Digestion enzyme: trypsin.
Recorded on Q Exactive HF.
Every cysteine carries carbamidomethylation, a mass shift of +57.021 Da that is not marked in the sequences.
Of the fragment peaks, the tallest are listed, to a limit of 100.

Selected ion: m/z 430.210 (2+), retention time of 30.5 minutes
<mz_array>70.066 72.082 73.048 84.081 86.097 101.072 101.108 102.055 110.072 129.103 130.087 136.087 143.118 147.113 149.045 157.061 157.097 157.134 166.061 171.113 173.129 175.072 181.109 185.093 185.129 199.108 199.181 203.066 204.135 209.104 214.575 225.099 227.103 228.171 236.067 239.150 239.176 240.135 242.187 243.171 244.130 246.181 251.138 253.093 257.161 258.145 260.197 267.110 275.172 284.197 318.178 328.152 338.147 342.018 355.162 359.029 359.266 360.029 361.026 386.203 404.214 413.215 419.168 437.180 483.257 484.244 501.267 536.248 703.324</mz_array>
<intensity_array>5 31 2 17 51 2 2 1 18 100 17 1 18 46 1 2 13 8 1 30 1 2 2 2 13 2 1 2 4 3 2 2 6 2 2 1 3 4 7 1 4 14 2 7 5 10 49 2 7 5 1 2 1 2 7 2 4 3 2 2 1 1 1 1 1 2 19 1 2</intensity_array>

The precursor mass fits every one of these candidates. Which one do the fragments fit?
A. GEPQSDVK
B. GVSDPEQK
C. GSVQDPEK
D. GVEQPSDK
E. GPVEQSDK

Answer: B

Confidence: almost certain
Fragment matches:
y1+	147.113
y2+	275.172
y3+	404.214
y4+	501.267
y4++	251.138
y6+	703.324
b2+	157.097
b3+	244.130
y1-NH3+	130.087
y2-H2O+	257.161
y2-NH3+	258.145
y3-H2O+	386.203
y4-H2O+	483.257
y4-NH3+	484.244
a2+	129.103
internal-SD-CO	175.072
internal-PE-CO	199.108
internal-SD	203.066
internal-PE	227.103
internal-PEQ	355.162
imm(P)	70.066
imm(V)	72.082
imm(K-NH3)	84.081
imm(Q)	101.072
imm(K)	101.108
imm(E)	102.055